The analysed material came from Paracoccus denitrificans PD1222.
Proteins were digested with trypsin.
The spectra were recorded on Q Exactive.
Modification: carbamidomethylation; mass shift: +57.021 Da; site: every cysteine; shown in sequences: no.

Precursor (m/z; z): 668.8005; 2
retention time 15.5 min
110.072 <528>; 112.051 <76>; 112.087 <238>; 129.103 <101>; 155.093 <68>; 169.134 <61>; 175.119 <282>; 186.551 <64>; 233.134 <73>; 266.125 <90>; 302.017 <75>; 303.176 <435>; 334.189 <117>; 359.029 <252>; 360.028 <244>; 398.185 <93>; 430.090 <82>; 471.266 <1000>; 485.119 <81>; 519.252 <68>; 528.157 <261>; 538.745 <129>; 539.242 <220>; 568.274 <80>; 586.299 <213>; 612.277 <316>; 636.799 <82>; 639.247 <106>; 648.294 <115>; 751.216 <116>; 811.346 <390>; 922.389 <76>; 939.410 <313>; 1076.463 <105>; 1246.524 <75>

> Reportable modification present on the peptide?
Yes, list oxidation on M1.

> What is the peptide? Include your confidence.
1) M[Oxidation]LHQYETDGAR (prob. 0.99)

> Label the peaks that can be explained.
110.072 immonium H
112.087 immonium R-NH3
175.119 y(1)+
233.134 a(2)+
303.176 y(3)+
334.189 b(3)-CH4SO+
398.185 b(3)+
519.252 y(5)+
538.745 y(9)++
636.799 parent-CH4SO++
648.294 y(6)+
811.346 y(7)+
922.389 y(8)-NH3+
939.410 y(8)+
1076.463 y(9)+

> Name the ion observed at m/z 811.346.
m/z 811.346: y(7)+, the last 7 residues (YETDGAR), charge 1+.

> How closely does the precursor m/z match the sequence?
The calculated m/z comes out at 668.8012, for an error of -1.0 ppm.

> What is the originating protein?
Precorrin-8X methylmutase (Pden_2534, A1B527), residues 1 to 11.

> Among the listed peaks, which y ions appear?
y1, y3, y5, y6, y7, y8 and y9.